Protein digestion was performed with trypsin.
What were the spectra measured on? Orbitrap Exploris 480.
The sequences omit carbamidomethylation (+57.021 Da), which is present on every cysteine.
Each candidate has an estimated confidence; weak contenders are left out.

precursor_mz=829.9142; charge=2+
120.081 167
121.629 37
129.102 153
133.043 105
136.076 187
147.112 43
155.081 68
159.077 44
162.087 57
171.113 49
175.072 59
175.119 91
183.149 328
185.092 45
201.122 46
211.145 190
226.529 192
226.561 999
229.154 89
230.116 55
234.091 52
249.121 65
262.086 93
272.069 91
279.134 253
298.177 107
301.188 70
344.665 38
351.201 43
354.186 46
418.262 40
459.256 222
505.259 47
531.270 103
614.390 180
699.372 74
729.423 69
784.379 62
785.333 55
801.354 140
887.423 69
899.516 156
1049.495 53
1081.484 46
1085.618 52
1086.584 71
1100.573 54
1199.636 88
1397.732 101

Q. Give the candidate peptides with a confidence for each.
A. TCPTNWGIDPVSALK
Probability: 0.99

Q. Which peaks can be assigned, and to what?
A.
- 129.102: y1-H2O
- 133.043: immonium C(cam)
- 147.112: y1
- 234.091: a2
- 262.086: b2
- 418.262: y4
- 614.390: y6
- 699.372: y13++
- 729.423: y7
- 899.516: y9
- 1085.618: y10
- 1199.636: y11
- 1397.732: y13